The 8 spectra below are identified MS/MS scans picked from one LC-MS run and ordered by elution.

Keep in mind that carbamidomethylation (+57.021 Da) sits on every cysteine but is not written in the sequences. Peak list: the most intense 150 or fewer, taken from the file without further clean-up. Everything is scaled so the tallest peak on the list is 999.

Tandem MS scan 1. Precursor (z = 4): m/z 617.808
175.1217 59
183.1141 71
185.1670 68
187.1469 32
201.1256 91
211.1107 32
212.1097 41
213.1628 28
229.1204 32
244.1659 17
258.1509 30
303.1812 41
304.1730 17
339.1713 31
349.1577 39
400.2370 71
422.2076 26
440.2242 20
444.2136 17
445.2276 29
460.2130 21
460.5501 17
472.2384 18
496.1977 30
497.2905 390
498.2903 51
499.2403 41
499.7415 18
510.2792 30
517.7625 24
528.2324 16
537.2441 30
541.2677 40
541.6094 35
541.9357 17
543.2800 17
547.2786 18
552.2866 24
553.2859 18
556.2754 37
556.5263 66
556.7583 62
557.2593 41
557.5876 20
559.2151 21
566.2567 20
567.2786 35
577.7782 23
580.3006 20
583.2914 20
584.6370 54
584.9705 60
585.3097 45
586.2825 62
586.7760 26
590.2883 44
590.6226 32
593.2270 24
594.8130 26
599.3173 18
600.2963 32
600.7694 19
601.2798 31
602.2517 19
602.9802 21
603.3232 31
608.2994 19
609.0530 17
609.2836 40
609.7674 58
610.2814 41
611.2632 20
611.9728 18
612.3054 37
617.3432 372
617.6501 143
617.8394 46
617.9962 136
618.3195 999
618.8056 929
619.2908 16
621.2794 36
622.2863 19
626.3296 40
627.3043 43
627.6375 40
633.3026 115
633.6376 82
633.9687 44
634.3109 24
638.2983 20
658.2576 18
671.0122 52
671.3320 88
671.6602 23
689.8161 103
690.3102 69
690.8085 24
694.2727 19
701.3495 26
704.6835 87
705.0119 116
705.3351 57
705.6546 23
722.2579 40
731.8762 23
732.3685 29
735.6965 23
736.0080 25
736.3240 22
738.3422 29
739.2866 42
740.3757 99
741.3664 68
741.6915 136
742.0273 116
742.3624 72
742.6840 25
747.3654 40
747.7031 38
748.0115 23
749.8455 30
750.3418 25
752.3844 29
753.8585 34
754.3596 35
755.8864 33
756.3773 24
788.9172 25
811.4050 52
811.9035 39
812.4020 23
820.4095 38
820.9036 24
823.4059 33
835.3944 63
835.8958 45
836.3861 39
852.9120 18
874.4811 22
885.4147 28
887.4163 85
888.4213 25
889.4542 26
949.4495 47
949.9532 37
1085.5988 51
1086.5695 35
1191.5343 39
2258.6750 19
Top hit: EVQTIEVYKHEECSRPHNGR - firm
Intensity explained: 17%
Backbone bonds with an ion: 11 of 19
From protein: THO complex subunit 6 (THOC6, Q86W42)
Location: 202-221
Fragment matches: 175.1217: y1, 201.1256: a2, 211.1107: b2-H2O, 229.1204: b2, 339.1713: b3-H2O, 440.2242: b4-H2O, 460.2130: y11³⁺, 460.5501: y11³⁺ isotope, 556.7583: y9²⁺, 557.2593: y9²⁺ isotope, 580.3006: y5, 590.2883: y14³⁺, 590.6226: y14³⁺ isotope, 621.2794: y10²⁺, 633.3026: y15³⁺, 633.6376: y15³⁺ isotope, 633.9687: y15³⁺ 2nd isotope, 689.8161: y11²⁺, 704.6835: y17³⁺, 705.0119: y17³⁺ isotope, 747.3654: y18³⁺, 747.7031: y18³⁺ isotope, 753.8585: y12²⁺, 754.3596: y12²⁺ isotope, 823.4059: p³⁺, 835.3944: y13²⁺, 835.8958: y13²⁺ isotope, 949.4495: y15²⁺, 949.9532: y15²⁺ isotope

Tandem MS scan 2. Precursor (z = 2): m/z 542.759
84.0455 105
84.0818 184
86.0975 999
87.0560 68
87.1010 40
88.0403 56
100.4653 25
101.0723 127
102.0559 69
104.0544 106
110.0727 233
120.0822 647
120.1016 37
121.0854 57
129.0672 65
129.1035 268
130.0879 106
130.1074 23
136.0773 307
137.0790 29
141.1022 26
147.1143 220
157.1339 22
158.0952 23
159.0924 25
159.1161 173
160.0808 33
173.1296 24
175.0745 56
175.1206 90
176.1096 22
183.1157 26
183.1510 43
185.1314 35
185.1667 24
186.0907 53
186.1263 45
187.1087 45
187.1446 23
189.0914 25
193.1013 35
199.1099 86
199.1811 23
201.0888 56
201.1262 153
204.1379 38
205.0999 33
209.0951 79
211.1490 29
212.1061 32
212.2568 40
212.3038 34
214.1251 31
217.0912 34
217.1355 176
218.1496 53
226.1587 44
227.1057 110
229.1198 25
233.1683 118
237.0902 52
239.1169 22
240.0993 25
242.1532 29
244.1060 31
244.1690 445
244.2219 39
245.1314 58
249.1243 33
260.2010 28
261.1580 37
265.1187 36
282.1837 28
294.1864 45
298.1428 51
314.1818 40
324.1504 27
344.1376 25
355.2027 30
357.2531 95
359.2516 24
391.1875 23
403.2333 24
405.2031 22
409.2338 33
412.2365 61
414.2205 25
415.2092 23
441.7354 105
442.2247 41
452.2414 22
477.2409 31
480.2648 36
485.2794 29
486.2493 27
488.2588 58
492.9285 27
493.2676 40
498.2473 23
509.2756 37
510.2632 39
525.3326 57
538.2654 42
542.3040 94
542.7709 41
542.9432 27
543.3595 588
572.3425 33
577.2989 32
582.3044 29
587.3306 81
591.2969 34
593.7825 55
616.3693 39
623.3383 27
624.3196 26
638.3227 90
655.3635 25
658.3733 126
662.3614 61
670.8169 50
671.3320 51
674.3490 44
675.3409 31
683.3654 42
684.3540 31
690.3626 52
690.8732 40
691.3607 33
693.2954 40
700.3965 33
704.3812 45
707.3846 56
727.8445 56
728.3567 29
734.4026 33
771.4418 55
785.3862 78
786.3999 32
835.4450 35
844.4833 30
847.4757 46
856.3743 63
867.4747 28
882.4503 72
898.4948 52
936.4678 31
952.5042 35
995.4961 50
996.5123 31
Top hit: DSPFEGGTFK - firm
Intensity explained: 21%
Backbone bonds with an ion: 6 of 9
Fragment matches: 84.0455: imm. E-H2O, 84.0818: imm. K-NH3, 88.0403: a1, 102.0559: imm. E, 120.0822: imm. F, 121.0854: imm. F isotope, 129.1035: y1-H2O, 130.0879: y1-NH3, 130.1074: y1-H2O isotope, 147.1143: y1, 175.0745: a2, 294.1864: y2, 441.7354: y8²⁺, 509.2756: y5, 638.3227: y6, 785.3862: y7, 882.4503: y8

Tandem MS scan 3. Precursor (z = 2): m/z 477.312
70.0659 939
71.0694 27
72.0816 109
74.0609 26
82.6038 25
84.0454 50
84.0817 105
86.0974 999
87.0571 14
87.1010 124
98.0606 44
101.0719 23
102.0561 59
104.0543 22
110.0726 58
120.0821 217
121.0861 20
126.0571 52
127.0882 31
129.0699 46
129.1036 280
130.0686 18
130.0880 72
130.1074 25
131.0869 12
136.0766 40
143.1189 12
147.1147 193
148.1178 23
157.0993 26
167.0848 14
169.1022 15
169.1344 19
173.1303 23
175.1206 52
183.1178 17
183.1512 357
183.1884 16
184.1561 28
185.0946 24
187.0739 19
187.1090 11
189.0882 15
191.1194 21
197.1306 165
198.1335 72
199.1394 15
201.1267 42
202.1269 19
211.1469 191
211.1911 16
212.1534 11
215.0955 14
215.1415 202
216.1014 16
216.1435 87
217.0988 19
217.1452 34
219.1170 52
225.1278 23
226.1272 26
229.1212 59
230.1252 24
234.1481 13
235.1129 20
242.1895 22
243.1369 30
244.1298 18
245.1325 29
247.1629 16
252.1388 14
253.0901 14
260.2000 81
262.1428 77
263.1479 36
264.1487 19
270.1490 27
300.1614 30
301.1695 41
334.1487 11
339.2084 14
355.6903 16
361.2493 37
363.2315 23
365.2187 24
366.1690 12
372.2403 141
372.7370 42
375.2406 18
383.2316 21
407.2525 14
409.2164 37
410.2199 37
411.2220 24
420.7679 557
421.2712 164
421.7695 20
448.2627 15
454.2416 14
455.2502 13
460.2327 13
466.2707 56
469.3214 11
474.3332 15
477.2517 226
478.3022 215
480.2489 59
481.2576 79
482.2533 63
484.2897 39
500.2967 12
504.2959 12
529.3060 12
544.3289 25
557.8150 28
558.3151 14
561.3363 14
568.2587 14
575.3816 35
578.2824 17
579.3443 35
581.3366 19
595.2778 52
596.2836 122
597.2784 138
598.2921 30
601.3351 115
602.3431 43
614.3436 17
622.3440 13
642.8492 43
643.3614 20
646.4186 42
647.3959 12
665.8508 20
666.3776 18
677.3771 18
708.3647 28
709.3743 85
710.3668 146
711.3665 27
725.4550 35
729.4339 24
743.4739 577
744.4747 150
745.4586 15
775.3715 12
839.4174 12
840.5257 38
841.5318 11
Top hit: LPPATLTLK - firm
Intensity explained: 58%
Backbone bonds with an ion: 8 of 8
From protein: LYR motif-containing protein 2 (LYRM2, Q9NU23)
Location: 6-14
Fragment matches: 70.0659: imm. P, 71.0694: imm. P isotope, 74.0609: imm. T, 84.0817: imm. K-NH3, 86.0974: imm. L/I, 87.1010: imm. L/I isotope, 129.1036: y1-H2O, 130.0880: y1-NH3, 130.1074: y1-H2O isotope, 147.1147: y1, 148.1178: y1 isotope, 183.1512: a2, 184.1561: a2 isotope, 197.1306: internal-TL-H2O, 211.1469: b2, 215.1415: internal-TL, 242.1895: y2-H2O, 252.1388: internal-PAT-H2O, 260.2000: y2, 270.1490: internal-PAT, 361.2493: y3, 363.2315: y7-H2O²⁺, 372.2403: y7²⁺, 383.2316: internal-PATL, 420.7679: y8²⁺, 421.2712: y8²⁺ isotope, 421.7695: y8²⁺ 2nd isotope, 474.3332: y4, 575.3816: y5, 581.3366: internal-PPATLT, 646.4186: y6, 725.4550: y7-H2O, 743.4739: y7, 744.4747: y7 isotope, 840.5257: y8, 841.5318: y8 isotope

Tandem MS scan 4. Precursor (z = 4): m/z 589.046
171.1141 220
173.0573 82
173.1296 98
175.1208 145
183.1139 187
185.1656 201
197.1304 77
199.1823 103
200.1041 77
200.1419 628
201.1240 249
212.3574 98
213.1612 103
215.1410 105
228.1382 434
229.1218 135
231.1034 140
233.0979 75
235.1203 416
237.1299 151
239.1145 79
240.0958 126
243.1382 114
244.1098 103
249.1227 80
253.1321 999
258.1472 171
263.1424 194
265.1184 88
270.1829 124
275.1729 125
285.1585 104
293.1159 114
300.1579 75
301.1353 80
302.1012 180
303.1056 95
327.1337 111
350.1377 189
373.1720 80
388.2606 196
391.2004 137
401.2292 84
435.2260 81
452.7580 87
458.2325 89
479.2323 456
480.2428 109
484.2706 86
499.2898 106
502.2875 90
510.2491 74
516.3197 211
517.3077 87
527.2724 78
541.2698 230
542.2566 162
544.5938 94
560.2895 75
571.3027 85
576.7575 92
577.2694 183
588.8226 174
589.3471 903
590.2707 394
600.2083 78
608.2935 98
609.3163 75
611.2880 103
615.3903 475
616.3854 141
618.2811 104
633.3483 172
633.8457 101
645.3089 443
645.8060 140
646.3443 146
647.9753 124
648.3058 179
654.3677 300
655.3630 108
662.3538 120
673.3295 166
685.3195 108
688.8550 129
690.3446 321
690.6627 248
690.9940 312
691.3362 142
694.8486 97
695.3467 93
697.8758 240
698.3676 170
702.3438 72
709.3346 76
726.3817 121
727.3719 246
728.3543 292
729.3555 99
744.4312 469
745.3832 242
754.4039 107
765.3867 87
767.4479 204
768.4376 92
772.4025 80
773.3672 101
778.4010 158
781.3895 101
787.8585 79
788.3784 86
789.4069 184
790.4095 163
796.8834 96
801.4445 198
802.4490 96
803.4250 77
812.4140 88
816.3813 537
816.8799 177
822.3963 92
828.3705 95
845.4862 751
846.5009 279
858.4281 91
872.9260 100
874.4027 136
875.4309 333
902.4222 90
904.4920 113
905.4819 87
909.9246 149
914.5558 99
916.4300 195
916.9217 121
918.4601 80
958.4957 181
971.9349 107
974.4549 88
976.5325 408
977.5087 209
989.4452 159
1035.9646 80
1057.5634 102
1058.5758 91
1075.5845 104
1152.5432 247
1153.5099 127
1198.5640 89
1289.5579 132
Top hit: QQDMDLDIEFDVHLGIAHTR - good
Intensity explained: 8%
Backbone bonds with an ion: 9 of 19
From protein: Glutamine--fructose-6-phosphate aminotransferase [isomerizing] 1 (GFPT1, Q06210)
Location: 76-95
Fragment matches: 175.1208: y1, 239.1145: b2-H2O, 240.0958: b2-NH3, 452.7580: y8²⁺, 484.2706: y4, 502.2875: y9²⁺, 600.2083: b5-H2O, 633.3483: y11²⁺, 633.8457: y11²⁺ isotope, 654.3677: y6, 688.8550: y12-H2O²⁺, 697.8758: y12²⁺, 754.4039: y13²⁺, 767.4479: y7

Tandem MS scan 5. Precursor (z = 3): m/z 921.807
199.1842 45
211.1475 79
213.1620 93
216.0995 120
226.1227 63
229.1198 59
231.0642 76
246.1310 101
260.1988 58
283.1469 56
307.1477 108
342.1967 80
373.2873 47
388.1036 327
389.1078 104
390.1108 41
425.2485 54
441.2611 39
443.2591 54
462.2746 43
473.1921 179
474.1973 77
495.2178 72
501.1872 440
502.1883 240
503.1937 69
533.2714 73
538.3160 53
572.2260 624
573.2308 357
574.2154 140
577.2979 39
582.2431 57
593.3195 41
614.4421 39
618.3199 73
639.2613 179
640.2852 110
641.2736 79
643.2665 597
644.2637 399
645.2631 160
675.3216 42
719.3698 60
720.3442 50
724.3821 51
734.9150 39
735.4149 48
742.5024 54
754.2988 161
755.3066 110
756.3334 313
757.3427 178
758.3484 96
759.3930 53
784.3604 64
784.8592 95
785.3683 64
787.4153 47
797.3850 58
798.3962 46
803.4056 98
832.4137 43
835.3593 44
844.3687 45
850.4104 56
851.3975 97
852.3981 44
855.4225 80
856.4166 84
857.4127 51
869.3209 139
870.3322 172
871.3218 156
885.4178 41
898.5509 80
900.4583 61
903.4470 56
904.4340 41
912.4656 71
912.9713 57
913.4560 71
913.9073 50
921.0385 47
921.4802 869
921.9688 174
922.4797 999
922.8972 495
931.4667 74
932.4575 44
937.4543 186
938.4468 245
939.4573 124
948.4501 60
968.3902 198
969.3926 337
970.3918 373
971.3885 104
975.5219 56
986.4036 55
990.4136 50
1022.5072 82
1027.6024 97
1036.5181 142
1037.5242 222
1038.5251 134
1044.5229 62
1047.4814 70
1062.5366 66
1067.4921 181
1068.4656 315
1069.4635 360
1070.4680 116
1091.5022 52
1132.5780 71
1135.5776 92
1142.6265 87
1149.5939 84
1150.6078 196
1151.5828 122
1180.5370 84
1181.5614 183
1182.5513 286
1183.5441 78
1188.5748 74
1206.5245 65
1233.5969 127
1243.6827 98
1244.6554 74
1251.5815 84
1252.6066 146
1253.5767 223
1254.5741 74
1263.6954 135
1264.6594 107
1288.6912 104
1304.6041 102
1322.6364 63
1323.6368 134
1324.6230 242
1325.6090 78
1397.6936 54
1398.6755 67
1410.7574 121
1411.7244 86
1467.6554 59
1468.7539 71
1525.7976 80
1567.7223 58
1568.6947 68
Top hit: IVETICSCFQGPQTDEGVQLQIIK - good
Intensity explained: 5%
Backbone bonds with an ion: 10 of 23
From protein: Brefeldin A-inhibited guanine nucleotide-exchange protein 2 (ARFGEF2, Q9Y6D5)
Location: 118-141
Fragment matches: 213.1620: b2, 260.1988: y2, 342.1967: b3, 538.3160: b5-H2O, 803.4056: b7, 898.5509: y8, 1027.6024: y9, 1142.6265: y10, 1243.6827: y11, 1325.6090: y23²⁺, 1525.7976: y14

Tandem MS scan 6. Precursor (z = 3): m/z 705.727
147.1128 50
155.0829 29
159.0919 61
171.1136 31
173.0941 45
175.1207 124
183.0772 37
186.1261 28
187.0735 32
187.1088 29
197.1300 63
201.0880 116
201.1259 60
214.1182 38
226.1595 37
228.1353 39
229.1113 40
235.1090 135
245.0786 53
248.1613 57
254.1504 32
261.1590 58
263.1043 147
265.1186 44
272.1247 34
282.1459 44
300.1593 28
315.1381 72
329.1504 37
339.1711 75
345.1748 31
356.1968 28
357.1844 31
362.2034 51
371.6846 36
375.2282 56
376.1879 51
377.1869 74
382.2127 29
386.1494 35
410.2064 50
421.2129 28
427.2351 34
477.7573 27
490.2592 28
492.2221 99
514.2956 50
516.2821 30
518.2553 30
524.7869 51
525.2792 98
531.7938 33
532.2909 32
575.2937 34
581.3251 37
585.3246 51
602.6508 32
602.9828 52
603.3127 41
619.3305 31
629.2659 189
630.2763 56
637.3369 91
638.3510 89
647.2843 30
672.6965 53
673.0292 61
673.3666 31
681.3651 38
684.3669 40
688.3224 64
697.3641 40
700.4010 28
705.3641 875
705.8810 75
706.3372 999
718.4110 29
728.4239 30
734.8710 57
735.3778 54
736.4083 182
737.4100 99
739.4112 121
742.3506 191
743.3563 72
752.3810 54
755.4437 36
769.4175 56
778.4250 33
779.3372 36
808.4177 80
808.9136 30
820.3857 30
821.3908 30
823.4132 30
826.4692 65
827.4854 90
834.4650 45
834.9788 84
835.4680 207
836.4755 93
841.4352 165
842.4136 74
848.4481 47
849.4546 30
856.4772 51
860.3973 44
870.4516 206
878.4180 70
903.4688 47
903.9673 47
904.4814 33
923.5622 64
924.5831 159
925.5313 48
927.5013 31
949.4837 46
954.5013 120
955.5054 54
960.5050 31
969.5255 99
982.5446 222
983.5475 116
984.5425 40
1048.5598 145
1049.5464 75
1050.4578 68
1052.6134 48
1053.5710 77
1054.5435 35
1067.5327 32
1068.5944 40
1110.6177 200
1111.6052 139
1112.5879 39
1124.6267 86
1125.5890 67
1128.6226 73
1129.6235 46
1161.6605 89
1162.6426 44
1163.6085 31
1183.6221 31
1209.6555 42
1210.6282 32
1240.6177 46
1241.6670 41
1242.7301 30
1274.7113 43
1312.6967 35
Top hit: VPLHSLACLGLLVLHDSDR - firm
Intensity explained: 20%
Backbone bonds with an ion: 12 of 18
From protein: Molybdate-anion transporter (MFSD5, Q6N075)
Location: 383-401
Fragment matches: 175.1207: y1, 197.1300: b2, 315.1381: y5²⁺, 371.6846: y6²⁺, 377.1869: y3, 421.2129: y7²⁺, 477.7573: y8²⁺, 524.7869: b10²⁺, 581.3251: b11²⁺, 602.6508: y16³⁺, 602.9828: y16³⁺ isotope, 603.3127: y16³⁺ 2nd isotope, 629.2659: y5, 672.6965: y18³⁺, 673.0292: y18³⁺ isotope, 673.3666: y18³⁺ 2nd isotope, 734.8710: y13²⁺, 735.3778: y13²⁺ isotope, 742.3506: y6, 743.3563: y6 isotope, 823.4132: y7-H2O, 841.4352: y7, 903.4688: y16²⁺, 903.9673: y16²⁺ isotope, 954.5013: y8, 955.5054: y8 isotope, 1048.5598: b10, 1124.6267: y10, 1161.6605: b11, 1274.7113: b12
Further peaks fit a co-eluting peptide: EAVGAFVVFDISR, charge 2, m/z 705.39; its peaks: 201.0880: b2, 300.1593: b3, 637.3369: y5, 835.4680: y7, 982.5446: y8, 1053.5710: y9

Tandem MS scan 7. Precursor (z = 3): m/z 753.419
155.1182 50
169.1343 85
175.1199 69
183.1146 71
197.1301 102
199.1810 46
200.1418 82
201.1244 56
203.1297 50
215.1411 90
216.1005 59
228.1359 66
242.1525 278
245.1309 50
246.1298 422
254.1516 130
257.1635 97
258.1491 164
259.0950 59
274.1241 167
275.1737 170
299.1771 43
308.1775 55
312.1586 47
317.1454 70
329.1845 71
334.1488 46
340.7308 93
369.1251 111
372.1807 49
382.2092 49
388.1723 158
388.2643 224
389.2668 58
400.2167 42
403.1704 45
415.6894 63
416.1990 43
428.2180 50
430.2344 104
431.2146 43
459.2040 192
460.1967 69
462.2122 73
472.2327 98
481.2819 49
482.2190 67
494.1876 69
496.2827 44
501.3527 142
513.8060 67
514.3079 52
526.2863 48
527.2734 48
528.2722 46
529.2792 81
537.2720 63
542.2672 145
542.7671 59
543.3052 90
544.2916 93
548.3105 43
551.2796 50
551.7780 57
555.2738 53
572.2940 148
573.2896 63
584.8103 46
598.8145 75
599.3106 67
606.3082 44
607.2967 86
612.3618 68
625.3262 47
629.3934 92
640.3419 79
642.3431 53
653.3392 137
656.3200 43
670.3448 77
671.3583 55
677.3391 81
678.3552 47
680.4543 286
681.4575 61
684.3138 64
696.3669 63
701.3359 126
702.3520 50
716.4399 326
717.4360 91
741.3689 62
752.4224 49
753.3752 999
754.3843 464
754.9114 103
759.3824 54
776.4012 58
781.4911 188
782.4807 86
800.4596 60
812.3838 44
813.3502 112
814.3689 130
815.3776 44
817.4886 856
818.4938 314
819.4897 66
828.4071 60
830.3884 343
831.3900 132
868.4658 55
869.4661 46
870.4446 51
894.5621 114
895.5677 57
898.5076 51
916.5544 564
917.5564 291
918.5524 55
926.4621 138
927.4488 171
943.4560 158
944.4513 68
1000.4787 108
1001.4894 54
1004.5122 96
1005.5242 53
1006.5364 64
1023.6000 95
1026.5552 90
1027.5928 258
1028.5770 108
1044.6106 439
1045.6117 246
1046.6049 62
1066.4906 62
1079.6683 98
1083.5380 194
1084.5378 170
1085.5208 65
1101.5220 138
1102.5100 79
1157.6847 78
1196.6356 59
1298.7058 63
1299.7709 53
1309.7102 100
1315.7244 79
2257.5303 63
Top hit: CLNALEELGTLQVTSQILQK - firm
Intensity explained: 52%
Backbone bonds with an ion: 17 of 19
From protein: Hepatoma-derived growth factor-related protein 2 (HDGFL2, Q7Z4V5)
Location: 496-515
Fragment matches: 183.1146: internal-VT-H2O, 197.1301: internal-TL-H2O, 200.1418: internal-LN-CO, 201.1244: internal-VT, 215.1411: internal-TL, 216.1005: internal-SQ, 228.1359: internal-LN, 242.1525: internal-LQ, 246.1298: a2, 257.1635: y2-H2O, 258.1491: y2-NH3, 259.0950: internal-EE, 274.1241: b2, 275.1737: y2, 317.1454: internal-TSQ, 329.1845: internal-QVT, 372.1807: internal-LEE, 388.1723: b3, 388.2643: y3, 389.2668: y3 isotope, 428.2180: internal-NALE, 430.2344: internal-TSQI, 459.2040: b4, 501.3527: y4, 513.8060: y9-H2O²⁺, 514.3079: y9-H2O²⁺ isotope, 544.2916: a5, 555.2738: b5-NH3, 572.2940: b5, 612.3618: y5-NH3, 629.3934: y5, 684.3138: b6-NH3, 701.3359: b6, 716.4399: y6, 800.4596: y7-NH3, 813.3502: b7-NH3, 817.4886: y7, 818.4938: y7 isotope, 819.4897: y7 2nd isotope, 830.3884: b7, 831.3900: b7 isotope, 916.5544: y8, 917.5564: y8 isotope, 918.5524: y8 2nd isotope, 943.4560: b8, 944.4513: b8 isotope, 1000.4787: b9, 1001.4894: b9 isotope, 1027.5928: y9-NH3, 1044.6106: y9, 1045.6117: y9 isotope, 1083.5380: b10-H2O, 1084.5378: b10-H2O isotope, 1101.5220: b10, 1157.6847: y10, 1298.7058: y12-NH3

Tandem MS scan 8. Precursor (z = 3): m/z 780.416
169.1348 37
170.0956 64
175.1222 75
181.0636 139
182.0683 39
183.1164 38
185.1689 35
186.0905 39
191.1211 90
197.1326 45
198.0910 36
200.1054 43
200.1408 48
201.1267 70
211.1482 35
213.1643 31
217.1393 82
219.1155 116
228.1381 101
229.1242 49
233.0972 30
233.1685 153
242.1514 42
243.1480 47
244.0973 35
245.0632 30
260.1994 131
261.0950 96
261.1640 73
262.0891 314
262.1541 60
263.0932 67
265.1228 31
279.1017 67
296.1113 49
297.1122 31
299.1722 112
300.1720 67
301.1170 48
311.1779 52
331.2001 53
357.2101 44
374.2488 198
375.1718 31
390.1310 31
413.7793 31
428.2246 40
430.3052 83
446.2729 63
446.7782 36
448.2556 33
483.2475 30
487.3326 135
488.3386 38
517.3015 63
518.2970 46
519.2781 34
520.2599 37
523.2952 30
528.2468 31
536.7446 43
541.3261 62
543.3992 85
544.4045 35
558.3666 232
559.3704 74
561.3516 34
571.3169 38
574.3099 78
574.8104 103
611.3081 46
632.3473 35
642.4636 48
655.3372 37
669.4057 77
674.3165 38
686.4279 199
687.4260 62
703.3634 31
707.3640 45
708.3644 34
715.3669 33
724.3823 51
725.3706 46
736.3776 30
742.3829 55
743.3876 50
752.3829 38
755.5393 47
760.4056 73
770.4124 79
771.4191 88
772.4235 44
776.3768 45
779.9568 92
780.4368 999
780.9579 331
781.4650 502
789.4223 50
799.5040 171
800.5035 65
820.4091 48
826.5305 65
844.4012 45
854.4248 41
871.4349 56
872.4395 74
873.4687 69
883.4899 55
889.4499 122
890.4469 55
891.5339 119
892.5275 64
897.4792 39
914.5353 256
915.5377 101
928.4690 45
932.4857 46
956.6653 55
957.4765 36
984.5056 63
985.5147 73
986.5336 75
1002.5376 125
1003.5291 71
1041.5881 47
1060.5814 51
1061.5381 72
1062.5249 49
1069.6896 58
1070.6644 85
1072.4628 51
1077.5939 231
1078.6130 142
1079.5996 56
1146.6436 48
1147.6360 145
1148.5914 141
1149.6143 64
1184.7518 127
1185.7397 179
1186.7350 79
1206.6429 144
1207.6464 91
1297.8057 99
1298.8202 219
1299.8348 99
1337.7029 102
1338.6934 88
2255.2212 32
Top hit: LFSAGLNGEIMEYDLQALNIK - firm
Intensity explained: 30%
Backbone bonds with an ion: 14 of 20
From protein: U3 small nucleolar RNA-associated protein 4 homolog (UTP4, Q969X6)
Location: 74-94
Fragment matches: 233.1685: a2, 242.1514: internal-AGL, 243.1480: b2-H2O, 260.1994: y2, 261.1640: b2, 299.1722: internal-ALN, 301.1170: internal-NGE, 357.2101: y3-NH3, 374.2488: y3, 487.3326: y4, 488.3386: y4 isotope, 541.3261: y5-NH3, 558.3666: y5, 559.3704: y5 isotope, 571.3169: b6-H2O, 669.4057: y6-NH3, 686.4279: y6, 687.4260: y6 isotope, 742.3829: b8-H2O, 743.3876: b8-H2O isotope, 760.4056: b8, 799.5040: y7, 800.5035: y7 isotope, 871.4349: b9-H2O, 872.4395: b9-NH3, 889.4499: b9, 890.4469: b9 isotope, 914.5353: y8, 915.5377: y8 isotope, 932.4857: y16²⁺, 984.5056: b10-H2O, 985.5147: b10-NH3, 1002.5376: b10, 1060.5814: y9-NH3, 1077.5939: y9, 1206.6429: y10, 1207.6464: y10 isotope, 1337.7029: y11

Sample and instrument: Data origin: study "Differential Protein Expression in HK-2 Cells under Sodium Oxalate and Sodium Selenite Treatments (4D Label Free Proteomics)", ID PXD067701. The sample was taken from Homo sapiens. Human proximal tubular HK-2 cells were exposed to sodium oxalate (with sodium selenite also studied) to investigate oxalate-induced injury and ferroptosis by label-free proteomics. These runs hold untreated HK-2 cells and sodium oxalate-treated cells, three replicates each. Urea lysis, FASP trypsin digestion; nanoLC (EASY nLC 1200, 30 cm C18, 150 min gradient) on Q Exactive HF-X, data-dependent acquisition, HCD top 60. Protein cleavage by trypsin. Fragmentation used: HCD.